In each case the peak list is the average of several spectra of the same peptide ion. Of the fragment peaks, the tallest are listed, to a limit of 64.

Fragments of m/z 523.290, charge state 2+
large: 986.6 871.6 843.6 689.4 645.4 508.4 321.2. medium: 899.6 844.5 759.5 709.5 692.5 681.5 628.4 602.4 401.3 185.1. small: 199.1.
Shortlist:
1. RMLHAVYR	90%
Modifications: none | Calculated monoisotopic mass: 1044.5651 Da | Share of listed intensity explained: 36% | Residues whose order the peaks leave open: R1-L3, A5-Y7
Peaks accounted for:
- 871.6: b7
- 645.4: y5
- 508.4: y4
- 401.3: b3
- 628.4: y5-NH3

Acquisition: The origin of the sample is Zea mays. The fragments were produced by HCD. MS2 resolution: low (0.5 m/z tolerance).